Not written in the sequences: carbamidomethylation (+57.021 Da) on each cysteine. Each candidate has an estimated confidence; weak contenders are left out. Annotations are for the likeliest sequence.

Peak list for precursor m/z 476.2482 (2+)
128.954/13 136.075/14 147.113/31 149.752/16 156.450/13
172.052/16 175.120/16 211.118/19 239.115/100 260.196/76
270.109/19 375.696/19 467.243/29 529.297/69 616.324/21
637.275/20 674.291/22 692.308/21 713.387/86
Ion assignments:
m/z 147.113: y1
m/z 211.118: a2
m/z 239.115: b2
m/z 260.196: y2
m/z 270.109: internal-PGD
m/z 467.243: prec-H2O^2
m/z 529.297: y5
m/z 616.324: y6
m/z 674.291: b7-H2O
m/z 692.308: b7
m/z 713.387: y7
Top hit: HTPSPGDIK
Posterior probability: 99%
Modified residues: none; Theoretical neutral mass: 950.4821 Da; Explained intensity: 79%; Backbone bonds with an ion: 5 of 8; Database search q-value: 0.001; Residues whose order the peaks leave open: H1-T2, P5-D7

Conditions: The study's record names Spodoptera frugiperda and Trichoplusia ni. Sample conditions: strain: High Five; material: cells; extract: tryptic peptides, high pH reversed-phase prefractionated; method: MaxQuant Andromeda peak list, HCD FTMS. Peptides were produced with trypsin as the protease. The software merged each recognised isotope cluster into one peak at charge 1.